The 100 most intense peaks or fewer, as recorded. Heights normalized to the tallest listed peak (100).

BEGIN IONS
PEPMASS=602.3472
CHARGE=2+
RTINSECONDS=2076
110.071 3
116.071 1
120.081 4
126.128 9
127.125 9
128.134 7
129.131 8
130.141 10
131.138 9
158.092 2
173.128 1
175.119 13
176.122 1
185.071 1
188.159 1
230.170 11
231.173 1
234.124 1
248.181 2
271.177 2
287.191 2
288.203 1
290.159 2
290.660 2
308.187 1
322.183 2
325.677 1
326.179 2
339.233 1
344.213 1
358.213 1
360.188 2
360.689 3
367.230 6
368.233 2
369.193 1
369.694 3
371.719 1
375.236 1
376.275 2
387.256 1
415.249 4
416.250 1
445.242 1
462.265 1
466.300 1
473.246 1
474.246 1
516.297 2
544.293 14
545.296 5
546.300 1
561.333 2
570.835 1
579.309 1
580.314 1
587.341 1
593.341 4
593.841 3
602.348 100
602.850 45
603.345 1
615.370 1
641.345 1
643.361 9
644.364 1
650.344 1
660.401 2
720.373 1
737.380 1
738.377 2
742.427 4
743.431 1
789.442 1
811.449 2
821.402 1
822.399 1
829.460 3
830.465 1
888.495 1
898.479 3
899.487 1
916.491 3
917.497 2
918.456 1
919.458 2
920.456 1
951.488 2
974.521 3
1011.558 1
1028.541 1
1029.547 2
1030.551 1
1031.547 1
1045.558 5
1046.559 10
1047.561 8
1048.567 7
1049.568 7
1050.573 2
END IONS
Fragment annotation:
- 126.128: reporter ion
- 127.125: reporter ion
- 128.134: reporter ion
- 129.131: reporter ion
- 130.141: reporter ion
- 131.138: reporter ion
- 158.092: y(1)-NH3+
- 175.119: y(1)+
- 176.122: y(1)+ isotope
- 230.170: tag ion
- 231.173: tag ion isotope
- 271.177: y(2)-NH3+
- 287.191: b(1)+
- 288.203: y(2)+
- 358.213: y(3)-NH3+
- 375.236: y(3)+
- 387.256: a(2)+
- 415.249: b(2)+
- 416.250: b(2)+ isotope
- 445.242: y(4)-NH3+
- 462.265: y(4)+
- 516.297: a(3)+
- 544.293: b(3)+
- 545.296: b(3)+ isotope
- 546.300: b(3)+ 2nd isotope
- 561.333: y(5)+
- 593.341: precursor-H2O++
- 593.841: precursor-H2O++ isotope
- 602.348: precursor++
- 602.850: precursor++ isotope
- 643.361: b(4)+
- 644.364: b(4)+ isotope
- 660.401: y(6)+
- 742.427: b(5)+
- 743.431: b(5)+ isotope
- 789.442: y(7)+
- 811.449: b(6)-H2O+
- 829.460: b(6)+
- 830.465: b(6)+ isotope
- 888.495: a(7)+
- 898.479: b(7)-H2O+
- 899.487: b(7)-H2O+ isotope
- 916.491: b(7)+
- 917.497: b(7)+ isotope
- 1011.558: b(8)-H2O+
Proposed peptide: (tmt)-GQEVVSSIR
Reliability: 0.99
Other possibilities: none found
Theoretical neutral mass: 1202.6822 Da
Precursor error: -1.9 ppm
Matched intensity: 73%
Bond coverage: 8 of 8
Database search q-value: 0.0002
Taxon: Mus musculus
Order taken from the database: none

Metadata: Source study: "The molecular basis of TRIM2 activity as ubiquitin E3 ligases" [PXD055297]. The study covers Homo sapiens and Mus musculus. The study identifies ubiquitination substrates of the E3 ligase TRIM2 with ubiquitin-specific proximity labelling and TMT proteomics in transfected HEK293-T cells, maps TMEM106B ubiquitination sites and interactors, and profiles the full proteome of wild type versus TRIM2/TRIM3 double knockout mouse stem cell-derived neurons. Sample conditions: method: TMT isobaric labelling, high pH reversed-phase fractionation, nanoLC-MS/MS DDA; fraction: fraction 7. Protease for the digest: trypsin. Precursors were fragmented using HCD.